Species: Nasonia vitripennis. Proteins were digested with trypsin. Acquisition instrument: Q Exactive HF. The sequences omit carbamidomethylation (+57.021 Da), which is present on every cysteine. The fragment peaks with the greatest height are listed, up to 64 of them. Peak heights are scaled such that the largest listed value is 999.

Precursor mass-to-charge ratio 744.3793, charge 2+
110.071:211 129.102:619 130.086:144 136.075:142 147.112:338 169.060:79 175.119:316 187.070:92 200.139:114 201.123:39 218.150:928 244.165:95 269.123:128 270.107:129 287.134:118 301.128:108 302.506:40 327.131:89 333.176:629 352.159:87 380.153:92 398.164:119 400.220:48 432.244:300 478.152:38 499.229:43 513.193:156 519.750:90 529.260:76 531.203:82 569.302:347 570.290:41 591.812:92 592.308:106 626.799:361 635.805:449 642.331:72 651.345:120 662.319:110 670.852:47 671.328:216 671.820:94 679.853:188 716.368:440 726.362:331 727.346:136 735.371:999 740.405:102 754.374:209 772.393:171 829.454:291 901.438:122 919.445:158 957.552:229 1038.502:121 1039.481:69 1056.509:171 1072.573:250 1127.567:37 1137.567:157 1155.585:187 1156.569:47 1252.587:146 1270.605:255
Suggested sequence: EGTQDKIFHVDAK
Certainty: 0.99
Modifications: none; Precursor mass error: +1.6 ppm; Explained intensity: 83%; Bonds covered: 11 of 12; Neutral mass: 1486.744 Da; Residues whose order the peaks leave open: T3-Q4
Matched peaks:
110.071 211 Imm-H
129.102 619 y1-18
130.086 144 y1-17
136.075 142 unassigned
147.112 338 y1
169.060 79 b2-18
175.119 316 unassigned
187.070 92 b2
200.139 114 y2-18
201.123 39 y2-17
218.150 928 y2
244.165 95 unassigned
269.123 128 internal GTQ-18
270.107 129 b3-18
287.134 118 internal GTQ
301.128 108 unassigned
302.506 40 unassigned
327.131 89 unassigned
333.176 629 y3
352.159 87 internal HVD
380.153 92 unassigned
398.164 119 b4-18
400.220 48 unassigned
432.244 300 y4
478.152 38 unassigned
499.229 43 internal FHVD
513.193 156 b5-18
519.750 90 b9-18(2+)
529.260 76 unassigned
531.203 82 b5
569.302 347 y5
570.290 41 unassigned
591.812 92 y10-18(2+)
592.308 106 y10-17(2+)
626.799 361 b11-18(2+)
635.805 449 b11(2+)
642.331 72 unassigned
651.345 120 y11(2+)
662.319 110 b12-18(2+)
670.852 47 y12-18(2+)
671.328 216 b12(2+)
671.820 94 unassigned
679.853 188 y12(2+)
716.368 440 y6
726.362 331 unassigned
727.346 136 unassigned
735.371 999 precursor-18(2+)
740.405 102 unassigned
754.374 209 b7-18
772.393 171 unassigned
829.454 291 y7
901.438 122 b8-18
919.445 158 b8
957.552 229 y8
1038.502 121 b9-18
1039.481 69 b9-17
1056.509 171 b9
1072.573 250 y9
1127.567 37 unassigned
1137.567 157 b10-18
1155.585 187 b10
1156.569 47 unassigned
1252.587 146 b11-18
1270.605 255 b11